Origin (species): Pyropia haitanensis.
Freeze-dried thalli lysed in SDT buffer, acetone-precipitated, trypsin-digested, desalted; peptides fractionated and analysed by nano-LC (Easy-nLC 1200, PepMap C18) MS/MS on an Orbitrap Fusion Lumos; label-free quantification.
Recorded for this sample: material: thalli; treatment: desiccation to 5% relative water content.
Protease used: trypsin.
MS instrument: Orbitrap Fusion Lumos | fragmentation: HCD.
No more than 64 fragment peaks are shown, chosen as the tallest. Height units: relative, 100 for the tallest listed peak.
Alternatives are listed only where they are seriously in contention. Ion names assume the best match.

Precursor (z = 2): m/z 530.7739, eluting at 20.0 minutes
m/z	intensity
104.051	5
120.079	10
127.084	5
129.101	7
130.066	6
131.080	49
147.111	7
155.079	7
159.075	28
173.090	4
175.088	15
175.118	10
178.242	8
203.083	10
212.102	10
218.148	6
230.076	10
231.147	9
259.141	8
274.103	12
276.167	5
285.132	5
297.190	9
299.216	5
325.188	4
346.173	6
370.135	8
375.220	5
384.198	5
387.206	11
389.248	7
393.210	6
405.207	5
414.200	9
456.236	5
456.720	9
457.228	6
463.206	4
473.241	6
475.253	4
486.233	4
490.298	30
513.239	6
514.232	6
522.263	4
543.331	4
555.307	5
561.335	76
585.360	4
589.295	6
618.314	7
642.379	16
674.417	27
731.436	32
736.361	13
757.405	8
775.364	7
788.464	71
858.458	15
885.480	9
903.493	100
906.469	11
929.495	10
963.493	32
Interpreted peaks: 120.08 is Imm-F, 127.08 is a_2, 129.10 is y_1-H2O, 147.11 is y_1, 155.08 is b_2, 212.10 is b_3, 218.15 is y_2, 297.19 is a_4, 325.19 is b_4, 473.24 is y_9-H2O^2, 475.25 is y_4, 522.26 is prec-NH3^2, 589.30 is y_5, 736.36 is y_6, 906.47 is y_8, 963.49 is y_9
Proposed peptide: PGGLFNQEAK
Estimated confidence: good
Elemental formula: C47H73N13O15; Explained intensity: 16%; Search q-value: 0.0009; Precursor neutral mass: 1059.533 Da; Order taken from the database: Q7-E8